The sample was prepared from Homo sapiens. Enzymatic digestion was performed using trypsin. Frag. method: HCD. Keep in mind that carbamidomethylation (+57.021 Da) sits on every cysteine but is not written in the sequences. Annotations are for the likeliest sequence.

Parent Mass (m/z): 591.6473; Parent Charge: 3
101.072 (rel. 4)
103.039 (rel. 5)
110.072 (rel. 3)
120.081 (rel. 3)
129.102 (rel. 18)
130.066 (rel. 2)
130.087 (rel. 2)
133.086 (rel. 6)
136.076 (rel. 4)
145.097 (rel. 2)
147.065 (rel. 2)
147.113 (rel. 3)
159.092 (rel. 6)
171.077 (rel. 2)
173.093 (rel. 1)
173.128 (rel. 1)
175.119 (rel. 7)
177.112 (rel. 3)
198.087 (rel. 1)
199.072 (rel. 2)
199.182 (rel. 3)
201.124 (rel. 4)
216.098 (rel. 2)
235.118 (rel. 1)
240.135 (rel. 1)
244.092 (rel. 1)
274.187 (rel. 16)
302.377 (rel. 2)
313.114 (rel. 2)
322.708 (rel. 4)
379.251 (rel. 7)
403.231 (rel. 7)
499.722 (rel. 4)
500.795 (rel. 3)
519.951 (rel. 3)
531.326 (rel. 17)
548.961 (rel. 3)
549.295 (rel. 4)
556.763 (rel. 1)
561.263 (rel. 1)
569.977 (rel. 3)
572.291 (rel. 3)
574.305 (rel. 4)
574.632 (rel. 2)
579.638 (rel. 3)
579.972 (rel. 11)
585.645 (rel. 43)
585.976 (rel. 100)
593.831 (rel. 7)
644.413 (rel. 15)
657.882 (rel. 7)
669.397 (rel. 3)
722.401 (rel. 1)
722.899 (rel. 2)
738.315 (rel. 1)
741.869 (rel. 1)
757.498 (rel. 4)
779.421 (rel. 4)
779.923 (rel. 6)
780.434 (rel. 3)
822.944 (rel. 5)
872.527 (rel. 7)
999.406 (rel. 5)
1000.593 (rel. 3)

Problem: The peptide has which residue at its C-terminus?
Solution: Arginine, i.e. R.

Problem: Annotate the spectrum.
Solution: [(101.07, "a1"), (159.09, "immonium W"), (175.12, "y1"), (198.09, "b2-18"), (199.07, "b2-17"), (216.10, "b2"), (244.09, "internal NE"), (274.19, "y2"), (313.11, "b3-17"), (322.71, "y5^2+"), (379.25, "y6^2+"), (403.23, "y3"), (499.72, "b8-18^2+"), (500.80, "y8^2+"), (519.95, "y12^3+"), (531.33, "y4"), (548.96, "y13^3+"), (549.30, "y13^3+ iso1"), (556.76, "b9-17^2+"), (585.65, "parent-18^3+"), (585.98, "parent-17^3+"), (593.83, "y9^2+"), (644.41, "y5"), (657.88, "y10^2+"), (722.40, "y11^2+"), (722.90, "y11^2+ iso1"), (741.87, "b12-17^2+"), (757.50, "y6"), (779.42, "y12^2+"), (779.92, "y12^2+ iso1"), (822.94, "y13^2+"), (872.53, "y7"), (999.41, "b8-17"), (1000.59, "y8")]

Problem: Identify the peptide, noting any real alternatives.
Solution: QSNEKWQDIIKEVR [near certain, 99%]